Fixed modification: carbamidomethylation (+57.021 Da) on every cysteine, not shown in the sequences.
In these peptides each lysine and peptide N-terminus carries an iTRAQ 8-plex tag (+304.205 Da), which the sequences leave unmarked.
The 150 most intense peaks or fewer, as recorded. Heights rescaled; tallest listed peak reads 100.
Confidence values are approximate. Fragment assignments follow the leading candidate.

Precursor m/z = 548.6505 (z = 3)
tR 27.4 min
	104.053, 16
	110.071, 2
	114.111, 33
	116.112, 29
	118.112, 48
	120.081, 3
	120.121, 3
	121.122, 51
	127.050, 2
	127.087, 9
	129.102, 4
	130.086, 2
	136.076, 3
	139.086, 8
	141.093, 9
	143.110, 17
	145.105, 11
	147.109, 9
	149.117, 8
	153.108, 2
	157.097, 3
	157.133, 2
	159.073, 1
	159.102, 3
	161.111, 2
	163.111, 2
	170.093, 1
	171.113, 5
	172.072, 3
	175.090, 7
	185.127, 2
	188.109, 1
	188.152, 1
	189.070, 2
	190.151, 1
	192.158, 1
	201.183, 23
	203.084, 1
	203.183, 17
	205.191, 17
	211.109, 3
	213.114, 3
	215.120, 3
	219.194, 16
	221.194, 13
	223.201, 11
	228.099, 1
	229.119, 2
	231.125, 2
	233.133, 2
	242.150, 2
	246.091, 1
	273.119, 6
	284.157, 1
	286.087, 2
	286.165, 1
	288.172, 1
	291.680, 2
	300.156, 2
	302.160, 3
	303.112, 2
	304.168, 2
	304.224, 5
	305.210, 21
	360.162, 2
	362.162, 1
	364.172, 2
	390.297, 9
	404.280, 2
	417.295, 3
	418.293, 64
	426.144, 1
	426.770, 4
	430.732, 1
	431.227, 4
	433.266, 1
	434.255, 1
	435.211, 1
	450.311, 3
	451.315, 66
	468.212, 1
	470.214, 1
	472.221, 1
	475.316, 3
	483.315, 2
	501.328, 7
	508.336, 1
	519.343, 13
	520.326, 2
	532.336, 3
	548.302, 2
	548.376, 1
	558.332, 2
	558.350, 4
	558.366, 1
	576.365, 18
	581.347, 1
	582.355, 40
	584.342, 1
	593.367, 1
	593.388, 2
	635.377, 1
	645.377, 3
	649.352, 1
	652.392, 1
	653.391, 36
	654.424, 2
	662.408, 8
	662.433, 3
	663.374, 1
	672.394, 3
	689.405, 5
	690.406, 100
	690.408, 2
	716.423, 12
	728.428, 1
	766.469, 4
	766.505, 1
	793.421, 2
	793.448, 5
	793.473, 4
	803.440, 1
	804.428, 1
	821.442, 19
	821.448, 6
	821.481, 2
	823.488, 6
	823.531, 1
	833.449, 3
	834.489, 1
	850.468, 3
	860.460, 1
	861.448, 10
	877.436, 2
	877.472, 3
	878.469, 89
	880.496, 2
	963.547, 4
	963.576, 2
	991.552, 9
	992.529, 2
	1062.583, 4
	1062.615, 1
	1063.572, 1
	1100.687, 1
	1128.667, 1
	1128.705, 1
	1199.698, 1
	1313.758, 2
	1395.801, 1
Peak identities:
- y(1), 451.315
- y(2), 582.355
- y(2)++, 291.680
- y(3), 653.391
- y(4), 766.469
- y(5), 823.488
- b(1), 418.293
- b(2), 519.343
- b(3), 576.365
- b(4), 690.406
- b(5), 821.448
- b(6), 878.469
- b(7), 991.552
- b(8), 1062.583
- y(3)-H2O, 635.377
- b(2)-H2O, 501.328
- b(3)-H2O, 558.350
- b(4)-H2O, 672.394
- b(5)-H2O, 803.440
- b(5)-NH3, 804.428
- b(6)-H2O, 860.460
- b(6)-NH3, 861.448
- a(1), 390.297
- a(4), 662.408
- a(5), 793.448
- a(6), 850.468
- a(7), 963.547
- int(LA-CO), 157.133
- int(GL), 171.113
- int(GN), 172.072
- int(AM-CO), 175.090
- int(LA), 185.127
- int(AM), 203.084
- int(GLA), 242.150
- int(NM), 246.091
- int(TGN), 273.119
- int(GNM), 303.112
- M immonium, 104.053
- cleaved tag, 305.210
- tag reporter, 114.111
- tag reporter, 116.112
- tag reporter, 118.112
- tag reporter, 120.121
- tag reporter, 121.122
Peptide candidates: {"ITGNMGLAMK": "99%"}
Molecular formula: C57[13C]14H126N18[15N]2O19S2 | Monoisotopic mass: 1642.9360 Da | Precursor mass error: -3.8 ppm | Share of listed intensity explained: 67% | Backbone bonds with an ion: 9 of 9 | Residues whose order the peaks leave open: none

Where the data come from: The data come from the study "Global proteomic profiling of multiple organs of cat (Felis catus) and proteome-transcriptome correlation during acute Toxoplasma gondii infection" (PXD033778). The sample originates from Felis catus. Recorded for this sample: time: 7 days post-infection. Protease: trypsin. The instrument in this experiment was TripleTOF 5600.